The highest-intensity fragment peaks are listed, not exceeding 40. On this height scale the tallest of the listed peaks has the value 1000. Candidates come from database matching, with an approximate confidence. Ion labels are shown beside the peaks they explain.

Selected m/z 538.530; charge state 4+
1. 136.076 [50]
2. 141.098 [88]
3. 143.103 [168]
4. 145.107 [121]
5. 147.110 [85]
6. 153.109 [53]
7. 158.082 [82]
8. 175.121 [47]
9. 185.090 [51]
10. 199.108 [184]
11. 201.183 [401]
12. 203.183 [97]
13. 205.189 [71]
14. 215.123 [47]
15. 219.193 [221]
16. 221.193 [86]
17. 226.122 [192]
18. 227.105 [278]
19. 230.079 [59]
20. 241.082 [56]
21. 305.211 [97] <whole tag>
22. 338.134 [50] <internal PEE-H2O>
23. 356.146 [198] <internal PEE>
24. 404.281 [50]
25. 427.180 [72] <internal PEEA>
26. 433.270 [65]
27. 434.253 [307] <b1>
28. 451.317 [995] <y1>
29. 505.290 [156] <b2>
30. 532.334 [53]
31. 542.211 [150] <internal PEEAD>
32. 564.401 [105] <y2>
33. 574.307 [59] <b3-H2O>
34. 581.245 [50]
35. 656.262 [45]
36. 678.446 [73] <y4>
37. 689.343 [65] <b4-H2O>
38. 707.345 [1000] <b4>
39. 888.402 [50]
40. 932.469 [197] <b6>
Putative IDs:
* [iTRAQ8plex]-EASDPQPEEADGGLK[iTRAQ8plex] [99%]
Monoisotopic mass: 2150.0953 Da | Bond coverage: 7 of 14 | Protein match: F-actin-capping protein subunit alpha-1 (CAPZA1, P52907) | Organism: Homo sapiens

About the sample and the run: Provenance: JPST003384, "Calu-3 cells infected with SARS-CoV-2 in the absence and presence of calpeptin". The analysed material came from Homo sapiens. The protease here was trypsin. The data come from TripleTOF 5600.